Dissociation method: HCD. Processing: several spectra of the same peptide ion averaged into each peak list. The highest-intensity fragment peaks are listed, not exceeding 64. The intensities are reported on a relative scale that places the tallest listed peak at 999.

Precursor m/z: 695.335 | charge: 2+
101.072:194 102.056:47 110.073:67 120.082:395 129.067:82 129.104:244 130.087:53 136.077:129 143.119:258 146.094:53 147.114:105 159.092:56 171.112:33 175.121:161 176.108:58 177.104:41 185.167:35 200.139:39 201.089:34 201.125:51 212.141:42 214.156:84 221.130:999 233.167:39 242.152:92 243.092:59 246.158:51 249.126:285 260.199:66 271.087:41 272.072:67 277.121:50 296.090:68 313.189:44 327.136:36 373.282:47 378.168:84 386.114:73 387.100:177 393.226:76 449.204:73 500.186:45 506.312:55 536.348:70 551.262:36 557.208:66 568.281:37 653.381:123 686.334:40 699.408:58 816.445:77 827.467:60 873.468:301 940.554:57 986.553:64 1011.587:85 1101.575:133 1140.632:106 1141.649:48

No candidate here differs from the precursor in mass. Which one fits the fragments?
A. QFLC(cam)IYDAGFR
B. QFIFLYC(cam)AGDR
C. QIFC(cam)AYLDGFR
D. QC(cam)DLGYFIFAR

Answer: D
Matched b and y ion counts: 1 for A, 1 for B, 2 for C and 9 for D.

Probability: 99%
Peak identities:
101.072: a1
120.082: immonium F
136.077: immonium Y
175.121: y1
246.158: y2
271.087: b2-H2O
272.072: b2-NH3
386.114: b3-H2O
387.100: b3-NH3
393.226: y3
449.204: int DLGY
500.186: b4-NH3
506.312: y4
557.208: b5-NH3
653.381: y5
686.334: precursor-H2O++
816.445: y6
873.468: y7
986.553: y8
1101.575: y9